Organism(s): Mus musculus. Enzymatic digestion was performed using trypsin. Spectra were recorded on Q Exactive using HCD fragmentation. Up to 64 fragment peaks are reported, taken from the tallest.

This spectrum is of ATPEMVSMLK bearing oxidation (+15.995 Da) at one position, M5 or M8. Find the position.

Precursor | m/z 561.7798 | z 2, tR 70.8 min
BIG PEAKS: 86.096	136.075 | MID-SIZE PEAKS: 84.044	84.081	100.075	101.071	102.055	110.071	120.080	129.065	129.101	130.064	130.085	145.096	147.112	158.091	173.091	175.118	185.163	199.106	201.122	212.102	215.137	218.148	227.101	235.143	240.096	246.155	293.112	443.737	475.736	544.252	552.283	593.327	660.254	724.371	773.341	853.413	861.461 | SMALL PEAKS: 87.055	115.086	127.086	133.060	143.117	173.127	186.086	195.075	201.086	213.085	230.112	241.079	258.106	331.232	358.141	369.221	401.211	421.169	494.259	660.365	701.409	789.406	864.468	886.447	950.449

M8 fits y4 at 494.259 and y5 at 593.327; the alternative, M5, fails to. M8 is the modified position, so the peptide reads ATPEMVSM[Oxidation]LK.

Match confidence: near certain
Peak labels: 84.044 immonium E-H2O, 84.081 immonium K-NH3, 86.096 immonium L/I, 102.055 immonium E, 129.101 y1-H2O, 130.085 y1-NH3, 145.096 a2, 147.112 y1, 173.091 b2, 358.141 PEM internal, 443.737 y8-CH4SO²⁺, 475.736 y8²⁺, 494.259 y4, 593.327 y5, 724.371 y6, 853.413 y7, 950.449 y8